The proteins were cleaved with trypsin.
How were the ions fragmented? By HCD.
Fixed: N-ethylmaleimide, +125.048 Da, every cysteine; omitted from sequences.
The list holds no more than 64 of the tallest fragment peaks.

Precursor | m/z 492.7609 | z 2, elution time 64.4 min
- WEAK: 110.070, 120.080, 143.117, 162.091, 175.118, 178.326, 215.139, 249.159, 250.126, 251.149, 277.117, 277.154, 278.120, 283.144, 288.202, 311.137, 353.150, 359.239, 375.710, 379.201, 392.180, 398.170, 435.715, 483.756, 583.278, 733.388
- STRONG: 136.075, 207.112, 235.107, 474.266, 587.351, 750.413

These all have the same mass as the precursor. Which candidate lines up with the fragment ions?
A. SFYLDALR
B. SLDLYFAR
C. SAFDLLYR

Best fit: A

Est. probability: 99%
Fragment assignments:
- y1+ +R, 175.118
- y2+ +L, 288.202
- y3+ +A, 359.239
- y4+ +D, 474.266
- y5+ +L, 587.351
- y6+ +Y, 750.413
- y6++, 375.710
- b2+ +SF, 235.107
- b3+ +Y, 398.170
- y6-NH3+, 733.388
- a2+, 207.112
- precursor-H2O++, 483.756
- internal-YL-CO, 249.159
- internal-YL, 277.154
- internal-FY-CO, 283.144
- internal-FY, 311.137
- internal-YLD, 392.180
- Imm-F, 120.080
- Imm-Y, 136.075